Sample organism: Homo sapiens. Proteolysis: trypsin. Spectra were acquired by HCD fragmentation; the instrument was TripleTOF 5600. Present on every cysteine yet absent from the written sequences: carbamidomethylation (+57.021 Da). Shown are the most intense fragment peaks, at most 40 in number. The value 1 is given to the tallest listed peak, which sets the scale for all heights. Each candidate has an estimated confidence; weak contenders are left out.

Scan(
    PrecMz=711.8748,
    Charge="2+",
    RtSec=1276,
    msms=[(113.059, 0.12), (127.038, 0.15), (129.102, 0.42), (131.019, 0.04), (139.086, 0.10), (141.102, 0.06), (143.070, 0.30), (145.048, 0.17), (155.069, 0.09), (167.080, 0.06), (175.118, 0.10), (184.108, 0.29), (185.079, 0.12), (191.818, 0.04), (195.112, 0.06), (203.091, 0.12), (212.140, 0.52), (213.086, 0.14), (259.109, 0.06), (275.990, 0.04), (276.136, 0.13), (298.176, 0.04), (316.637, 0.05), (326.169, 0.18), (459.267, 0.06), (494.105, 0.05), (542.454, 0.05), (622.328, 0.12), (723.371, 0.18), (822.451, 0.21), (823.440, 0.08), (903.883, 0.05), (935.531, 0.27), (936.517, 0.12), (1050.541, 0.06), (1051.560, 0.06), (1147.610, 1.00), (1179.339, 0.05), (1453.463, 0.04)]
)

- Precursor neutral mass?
  It is 1421.735 Da, since (m/z − 1.00728) × 2 gives that value.

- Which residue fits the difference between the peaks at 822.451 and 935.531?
  Here the gap is 113.080, a match for leucine or isoleucine (L/I) with its residue mass of 113.084.

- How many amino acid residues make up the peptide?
  Residue count: 13.

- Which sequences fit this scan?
  M(ox)KPDIVTYGAGVR
Confidence: 0.99
Lower-ranked matches: none

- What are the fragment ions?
  175.118 is y1, 212.140 is b2-CH4SO, 259.109 is b2-NH3, 276.136 is b2, 326.169 is int(PDI), 459.267 is y5, 622.328 is y6, 723.371 is y7, 822.451 is y8, 935.531 is y9, 1050.541 is y10, 1147.610 is y11

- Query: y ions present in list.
  y1, y5, y6, y7, y8, y9, y10 and y11.

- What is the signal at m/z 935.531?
  It is y9 at m/z 935.531: the last 9 residues (IVTYGAGVR), charge 1+.